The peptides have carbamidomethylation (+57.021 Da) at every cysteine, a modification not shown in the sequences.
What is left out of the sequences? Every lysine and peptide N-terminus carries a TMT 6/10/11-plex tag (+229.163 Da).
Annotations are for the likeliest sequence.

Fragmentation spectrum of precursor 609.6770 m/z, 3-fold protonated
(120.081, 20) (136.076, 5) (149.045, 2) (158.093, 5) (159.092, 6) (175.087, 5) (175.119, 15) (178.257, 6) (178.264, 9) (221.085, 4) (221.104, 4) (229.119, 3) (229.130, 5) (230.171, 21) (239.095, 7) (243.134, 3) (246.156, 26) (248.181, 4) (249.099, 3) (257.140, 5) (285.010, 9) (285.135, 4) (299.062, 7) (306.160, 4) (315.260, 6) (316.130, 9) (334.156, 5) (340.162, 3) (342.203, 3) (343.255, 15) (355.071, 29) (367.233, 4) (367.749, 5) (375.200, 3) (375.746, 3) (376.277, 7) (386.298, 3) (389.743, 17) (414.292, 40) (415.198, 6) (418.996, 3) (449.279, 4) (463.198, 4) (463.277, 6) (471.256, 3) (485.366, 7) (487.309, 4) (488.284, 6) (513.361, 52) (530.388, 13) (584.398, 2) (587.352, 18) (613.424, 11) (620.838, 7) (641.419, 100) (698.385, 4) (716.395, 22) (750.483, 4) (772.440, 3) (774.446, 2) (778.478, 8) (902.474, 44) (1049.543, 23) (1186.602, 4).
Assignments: 175.12 y1, 246.16 y2, 375.20 y3, 488.28 y4, 587.35 y5, 716.40 y6, 902.47 y7, 1049.54 y8, 1186.60 y9, 343.26 b1, 414.29 b2, 513.36 b3, 641.42 b4, 778.48 b5, 389.74 b5²⁺, 463.28 b6²⁺, 620.84 b8²⁺, 158.09 y1-NH3, 229.13 y2-NH3, 471.26 y4-NH3, 698.39 y6-H2O, 315.26 a1, 386.30 a2, 485.37 a3, 613.42 a4, 750.48 a5, 229.12 internal EV, 243.13 internal LE, 257.14 internal HF-CO, 285.14 internal HF, 306.16 internal FW-CO, 316.13 internal WE, 334.16 internal FW, 342.20 internal EVL, 415.20 internal WEV, 463.20 internal FWE, 120.08 imm F, 159.09 imm W, 230.17 intact tag
ID: LAVQHFWEVLEAR (confidence 99%)
Mods: only the fixed ones | Theoretical neutral mass: 1826.0042 Da | Bonds covered: 12 of 12 | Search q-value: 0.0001 | Protein: Methionine--tRNA ligase, mitochondrial (Mars2, G3HL10) | Position in protein: 138-150 | Taxon: Cricetulus griseus | Measured neutral mass: 1826.009 Da

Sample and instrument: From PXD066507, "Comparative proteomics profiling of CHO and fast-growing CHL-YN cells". Organism(s): Cricetulus griseus. Sample details: tmt channels: CHO-K1-IgG cells, CHL-YN-IgG cells, lung tissue (triplicates); fraction: 24. Proteins were proteolysed with trypsin. Fragmentation was carried out by HCD, with Orbitrap Fusion Lumos as the instrument.